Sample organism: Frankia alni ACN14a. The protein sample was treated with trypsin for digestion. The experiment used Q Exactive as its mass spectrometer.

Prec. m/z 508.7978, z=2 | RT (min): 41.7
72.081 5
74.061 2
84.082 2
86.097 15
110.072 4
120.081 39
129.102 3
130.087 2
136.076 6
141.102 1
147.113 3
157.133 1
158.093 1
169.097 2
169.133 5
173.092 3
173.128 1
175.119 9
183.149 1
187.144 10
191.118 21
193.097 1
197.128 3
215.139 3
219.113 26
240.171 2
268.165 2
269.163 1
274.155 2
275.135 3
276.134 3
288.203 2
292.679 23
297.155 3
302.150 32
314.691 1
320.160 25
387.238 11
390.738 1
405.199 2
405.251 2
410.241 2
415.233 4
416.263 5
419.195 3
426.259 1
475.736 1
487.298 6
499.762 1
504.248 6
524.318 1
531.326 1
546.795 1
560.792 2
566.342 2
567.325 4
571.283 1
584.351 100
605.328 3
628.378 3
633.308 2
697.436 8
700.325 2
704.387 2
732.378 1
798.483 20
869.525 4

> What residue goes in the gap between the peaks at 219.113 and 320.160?
Delta = 101.047; match: threonine (T) (residue mass 101.048).

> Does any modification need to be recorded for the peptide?
The answer is no.

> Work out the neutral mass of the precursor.
Using (m/z − 1.00728) × 2, the mass is 1015.581 Da.

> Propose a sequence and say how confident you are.
FATLPAGALR (confident, 99%)

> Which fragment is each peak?
74.06 imm(T) | 86.10 imm(L/I) | 120.08 imm(F) | 141.10 internal PA-CO | 158.09 y1-NH3 | 169.10 internal PA | 173.09 internal AT | 175.12 y1 | 187.14 internal TL-CO | 191.12 a2 | 197.13 internal TL-H2O | 215.14 internal TL | 219.11 b2 | 288.20 y2 | 292.68 y6(2+) | 297.16 internal PAGA | 302.15 b3-H2O | 320.16 b3 | 390.74 y8-H2O(2+) | 410.24 internal PAGAL | 415.23 b4-H2O | 416.26 y4 | 426.26 y9-H2O(2+) | 487.30 y5 | 567.33 y6-NH3 | 584.35 y6 | 697.44 y7 | 798.48 y8 | 869.53 y9

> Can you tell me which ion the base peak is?
The identity of the m/z 584.351 peak is y6: the last 6 residues (PAGALR), charge 1+.

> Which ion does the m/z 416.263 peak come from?
mz=416.263; ion=y4; description=the last 4 residues (GALR), charge 1+